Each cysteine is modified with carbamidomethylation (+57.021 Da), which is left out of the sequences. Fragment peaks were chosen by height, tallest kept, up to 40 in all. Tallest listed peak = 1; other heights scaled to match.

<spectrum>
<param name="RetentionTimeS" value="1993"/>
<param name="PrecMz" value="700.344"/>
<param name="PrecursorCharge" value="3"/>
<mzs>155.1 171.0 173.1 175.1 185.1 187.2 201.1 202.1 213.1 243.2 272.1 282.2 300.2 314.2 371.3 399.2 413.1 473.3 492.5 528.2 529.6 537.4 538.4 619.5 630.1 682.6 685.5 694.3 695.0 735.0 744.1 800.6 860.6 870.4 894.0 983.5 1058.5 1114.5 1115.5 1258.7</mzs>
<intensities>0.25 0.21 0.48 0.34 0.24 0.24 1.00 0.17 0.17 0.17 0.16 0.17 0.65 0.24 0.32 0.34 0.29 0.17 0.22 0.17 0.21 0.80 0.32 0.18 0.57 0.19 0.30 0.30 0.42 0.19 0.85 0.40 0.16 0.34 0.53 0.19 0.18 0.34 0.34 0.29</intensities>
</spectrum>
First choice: AEIGELVEGSGGGSSTMPHKR
Confidence in the match: almost certain, 99%
Alternatives: none found
Modified residues: none | Calculated monoisotopic mass: 2098.0113 Da | Cleavages seen: 10 of 20 | Source protein: 3-carboxy-cis,cis-muconate cycloisomerase (MSMEI_2541, I7G8W1) | Species: Mycolicibacterium smegmatis | Residues the ladder does not order: A1-E2, V7-E8, G9-S10, G12-M17, P18-K20
Ions assigned: 173.1 a2; 175.1 y1; 201.1 b2; 314.2 b3; 371.3 b4; 529.6 y10 2+; 537.4 y4; 538.4 y4 13C; 630.1 y13 2+; 685.5 y14-H2O 2+; 735.0 y15-H2O 2+; 744.1 y15 2+; 800.6 y16 2+; 983.5 y9-NH3; 1114.5 y11; 1258.7 y13

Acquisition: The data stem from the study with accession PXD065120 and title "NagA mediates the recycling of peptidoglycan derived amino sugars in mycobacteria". The sample under study is from Mycolicibacterium smegmatis. The sample: material: whole cells; medium: Middlebrook 7H9; time: mid-exponential phase (OD600 0.8); genotype: nagA deletion mutant. enzyme=trypsin. MS used: Orbitrap Fusion. Fragment m/z values are accurate only to about 0.5.